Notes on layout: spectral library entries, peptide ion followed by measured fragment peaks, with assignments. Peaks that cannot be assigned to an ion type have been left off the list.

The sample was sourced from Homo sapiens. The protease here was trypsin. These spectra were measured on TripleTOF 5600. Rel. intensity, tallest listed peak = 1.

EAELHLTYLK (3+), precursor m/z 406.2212
m/z 84.082, Int. 0.18 = imm K-NH3;
m/z 86.097, Int. 0.48 = imm L/I;
m/z 130.085, Int. 0.28 = y1-NH3;
m/z 136.075, Int. 0.44 = imm Y;
m/z 147.113, Int. 0.33 = y1;
m/z 260.197, Int. 0.42 = y2;
m/z 352.195, Int. 0.19 = int(HLT);
m/z 363.208, Int. 0.17 = y9+++;
m/z 380.194, Int. 0.19 = int(ELH);
m/z 387.728, Int. 0.72 = y6++;
m/z 444.268, Int. 0.60 = y7++;
m/z 499.793, Int. 1.00 = y8-H2O++;
m/z 508.792, Int. 0.63 = y8++;
m/z 515.257, Int. 0.17 = int(HLTY);
m/z 524.309, Int. 0.17 = y4;
m/z 544.317, Int. 0.33 = y9++;
m/z 637.398, Int. 0.30 = y5;
m/z 774.454, Int. 0.34 = y6
Probability correct: 99%

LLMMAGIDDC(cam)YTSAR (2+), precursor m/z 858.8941
m/z 199.179, Int. 0.37 = a2;
m/z 316.160, Int. 0.12 = y3-NH3;
m/z 358.222, Int. 0.15 = b3;
m/z 376.173, Int. 0.09 = int(LMM);
m/z 434.235, Int. 0.12 = y4;
m/z 447.213, Int. 0.17 = int(LMMA);
m/z 757.338, Int. 0.18 = y6;
m/z 872.374, Int. 0.45 = y7;
m/z 969.393, Int. 0.08 = y8-H2O;
m/z 987.385, Int. 0.19 = y8;
m/z 988.392, Int. 0.23 = y8 13C;
m/z 1100.478, Int. 0.28 = y9;
m/z 1157.505, Int. 1.00 = y10;
m/z 1228.515, Int. 0.22 = y11;
m/z 1359.575, Int. 0.20 = y12;
m/z 1490.596, Int. 0.18 = y13
Probability correct: 99%

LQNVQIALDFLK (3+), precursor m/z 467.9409
m/z 260.198, Int. 0.16 = y2;
m/z 356.188, Int. 0.37 = b3;
m/z 410.255, Int. 0.11 = y7++;
m/z 438.236, Int. 0.13 = b4-NH3;
m/z 455.263, Int. 0.26 = b4;
m/z 522.291, Int. 0.49 = y4;
m/z 566.288, Int. 0.34 = b5-NH3;
m/z 583.320, Int. 0.81 = b5;
m/z 635.385, Int. 1.00 = y5;
m/z 696.404, Int. 0.20 = b6;
m/z 706.411, Int. 0.84 = y6;
m/z 750.422, Int. 0.10 = b7-NH3;
m/z 819.494, Int. 0.58 = y7
Probability correct: 99%